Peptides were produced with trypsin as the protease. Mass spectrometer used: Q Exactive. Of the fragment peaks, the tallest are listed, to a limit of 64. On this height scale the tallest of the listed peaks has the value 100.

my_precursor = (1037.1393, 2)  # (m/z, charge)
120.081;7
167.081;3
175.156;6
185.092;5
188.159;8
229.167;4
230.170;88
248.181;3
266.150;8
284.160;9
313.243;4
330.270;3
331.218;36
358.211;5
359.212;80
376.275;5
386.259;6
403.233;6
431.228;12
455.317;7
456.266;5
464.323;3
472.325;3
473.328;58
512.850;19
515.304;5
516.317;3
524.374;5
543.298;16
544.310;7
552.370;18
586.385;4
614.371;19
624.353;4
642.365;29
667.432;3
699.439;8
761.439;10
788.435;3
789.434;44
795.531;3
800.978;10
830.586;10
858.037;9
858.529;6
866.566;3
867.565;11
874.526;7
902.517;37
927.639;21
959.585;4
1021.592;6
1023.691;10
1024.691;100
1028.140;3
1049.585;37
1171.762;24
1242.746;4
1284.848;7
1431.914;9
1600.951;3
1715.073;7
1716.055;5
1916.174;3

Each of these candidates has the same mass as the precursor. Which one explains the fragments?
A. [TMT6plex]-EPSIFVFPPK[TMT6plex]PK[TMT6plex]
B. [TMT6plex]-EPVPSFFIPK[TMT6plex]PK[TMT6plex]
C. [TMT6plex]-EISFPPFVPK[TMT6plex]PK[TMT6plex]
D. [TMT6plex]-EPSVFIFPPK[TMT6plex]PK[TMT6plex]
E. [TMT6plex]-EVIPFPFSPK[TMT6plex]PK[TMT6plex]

D: [TMT6plex]-EPSVFIFPPK[TMT6plex]PK[TMT6plex].

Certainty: very high, 99%
Matched peaks: 376.275 -> y1, 473.328 -> y2, 830.586 -> y3, 927.639 -> y4, 1024.691 -> y5, 1171.762 -> y6, 586.385 -> y6^2+, 1284.848 -> y7, 1431.914 -> y8, 1715.073 -> y11, 858.037 -> y11^2+, 359.212 -> b1, 456.266 -> b2, 543.298 -> b3, 642.365 -> b4, 789.434 -> b5, 902.517 -> b6, 1049.585 -> b7, 1600.951 -> b10, 800.978 -> b10^2+, 455.317 -> y2-H2O, 624.353 -> b4-H2O, 331.218 -> a1, 515.304 -> a3, 614.371 -> a4, 761.439 -> a5, 874.526 -> a6, 1021.592 -> a7, 1028.140 -> precursor-H2O^2+, 167.081 -> int PS-H2O, 185.092 -> int PS, 266.150 -> int PSV-H2O, 284.160 -> int PSV, 358.211 -> int IFP, 431.228 -> int PSVF, 544.310 -> int PSVFI, 552.370 -> int PPK[TMT6plex], 699.439 -> int FPPK[TMT6plex], 120.081 -> imm. F, 230.170 -> intact tag